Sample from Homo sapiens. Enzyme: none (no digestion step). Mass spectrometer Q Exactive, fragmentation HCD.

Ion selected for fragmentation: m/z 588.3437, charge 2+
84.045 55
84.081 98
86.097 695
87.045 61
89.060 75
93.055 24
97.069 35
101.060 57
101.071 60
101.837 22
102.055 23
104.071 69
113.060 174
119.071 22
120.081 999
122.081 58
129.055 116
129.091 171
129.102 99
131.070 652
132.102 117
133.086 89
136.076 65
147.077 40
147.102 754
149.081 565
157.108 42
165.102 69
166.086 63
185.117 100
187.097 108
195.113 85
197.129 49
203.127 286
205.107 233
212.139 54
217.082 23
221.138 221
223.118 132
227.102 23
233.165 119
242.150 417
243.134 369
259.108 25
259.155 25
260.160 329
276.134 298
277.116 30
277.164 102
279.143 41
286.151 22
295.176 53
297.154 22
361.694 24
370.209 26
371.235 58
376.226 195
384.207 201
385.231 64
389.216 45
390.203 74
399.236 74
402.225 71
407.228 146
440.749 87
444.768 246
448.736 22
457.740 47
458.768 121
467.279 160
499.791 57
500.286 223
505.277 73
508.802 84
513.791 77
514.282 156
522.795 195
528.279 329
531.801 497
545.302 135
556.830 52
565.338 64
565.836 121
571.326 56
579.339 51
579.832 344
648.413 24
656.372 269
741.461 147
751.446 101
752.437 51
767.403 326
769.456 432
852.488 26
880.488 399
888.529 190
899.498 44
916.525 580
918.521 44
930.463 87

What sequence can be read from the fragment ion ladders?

Precursor m/z 588.3437 at 2+ works out to 1174.673 Da neutral mass.

y ladder, read from the C-terminal end, beginning with water plus a proton (19.018):
y1 132.102: +113.084 = L/I
y2 260.160: +128.058 = Q
y3 407.228: +147.068 = F
y5 648.413: +241.185 = a gap that fits K + L/I (order open)
From the final y ion to the full peptide (MH+): 527.27 = a gap, left open

Starting from a proton (1.007), the b series reads from the N-terminus:
b2 286.151: +285.144 = a gap that fits E + R, or V + W (order open)
b3 399.236: +113.085 = L/I
b4 528.279: +129.043 = E
b5 656.372: +128.093 = K
b6 769.456: +113.084 = L/I
b7 916.525: +147.069 = F
From the last b ion to the whole peptide (MH+ - H2O): 241.14 = a gap that fits L/I + Q (order open)

Partial sequence: [gap 285.144]LEKLFQL. L = Leu or Ile.

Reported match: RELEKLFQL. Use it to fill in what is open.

RE accounts for the 285.144 gap (calc. 285.144).
Total: 1174.671 Da calculated, 1174.673 Da from the precursor.

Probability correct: 0.99
Marked peaks: 132.102 y_1; 260.160 y_2; 407.228 y_3; 648.413 y_5; 286.151 b_2; 399.236 b_3; 528.279 b_4; 656.372 b_5; 769.456 b_6; 385.231 b_6++; 916.525 b_7; 458.768 b_7++; 522.795 b_8++; 242.150 y_2-H2O; 243.134 y_2-NH3; 389.216 y_3-H2O; 390.203 y_3-NH3; 751.446 b_6-H2O; 376.226 b_6-H2O++; 899.498 b_7-NH3; 513.791 b_8-H2O++; 514.282 b_8-NH3++; 500.286 a_4; 741.461 a_6; 888.529 a_7; 579.339 parent-H2O++; 579.832 parent-NH3++; 84.045 immonium E-H2O; 84.081 immonium K-NH3; 86.097 immonium L/I; 101.071 immonium Q; 102.055 immonium E; 120.081 immonium F